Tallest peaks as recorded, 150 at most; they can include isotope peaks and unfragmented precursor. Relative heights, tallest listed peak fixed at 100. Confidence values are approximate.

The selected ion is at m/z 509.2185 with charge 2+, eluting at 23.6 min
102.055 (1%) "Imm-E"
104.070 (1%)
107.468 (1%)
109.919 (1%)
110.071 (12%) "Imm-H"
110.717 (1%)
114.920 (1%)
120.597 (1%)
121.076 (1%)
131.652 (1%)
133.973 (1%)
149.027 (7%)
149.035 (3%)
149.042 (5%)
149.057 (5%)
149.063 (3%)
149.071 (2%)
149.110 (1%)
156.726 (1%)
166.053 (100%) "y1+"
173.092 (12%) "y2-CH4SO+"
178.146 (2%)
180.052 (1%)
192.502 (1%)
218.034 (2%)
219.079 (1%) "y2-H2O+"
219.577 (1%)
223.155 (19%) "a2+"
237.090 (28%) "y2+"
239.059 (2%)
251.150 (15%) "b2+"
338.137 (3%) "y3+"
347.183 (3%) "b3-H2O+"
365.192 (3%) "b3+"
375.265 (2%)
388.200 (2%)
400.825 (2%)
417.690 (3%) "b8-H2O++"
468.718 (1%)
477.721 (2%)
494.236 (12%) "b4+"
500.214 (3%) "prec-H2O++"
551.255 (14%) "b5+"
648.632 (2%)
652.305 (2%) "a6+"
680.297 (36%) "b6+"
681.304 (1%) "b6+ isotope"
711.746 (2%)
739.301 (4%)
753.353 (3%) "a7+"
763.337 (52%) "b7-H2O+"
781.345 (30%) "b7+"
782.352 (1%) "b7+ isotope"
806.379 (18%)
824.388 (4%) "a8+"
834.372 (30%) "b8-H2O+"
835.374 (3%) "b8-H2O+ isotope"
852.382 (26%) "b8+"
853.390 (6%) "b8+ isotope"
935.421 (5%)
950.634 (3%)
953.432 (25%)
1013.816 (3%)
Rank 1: HINEGETAM[Oxidation] 99%
Monoisotopic mass: 1016.4233 Da | Mass error: -0.8 ppm | Share of listed intensity explained: 78% | Bonds covered: 7 of 8 | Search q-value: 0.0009 | Taxon: Homo sapiens

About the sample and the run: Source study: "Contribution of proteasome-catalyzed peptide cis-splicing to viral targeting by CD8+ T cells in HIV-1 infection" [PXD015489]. organism=Homo sapiens. Sample details: strain: CD4.221 HLA-C*03:03 transfectant; material: B cell line cells; treatment: HIV-1 NL4-3 infection; extract: HLA class I-bound peptides (W6/32 immunoprecipitation). The spectra come from peptides that were not subjected to protease digestion. Note that the instrument was Orbitrap Fusion Lumos.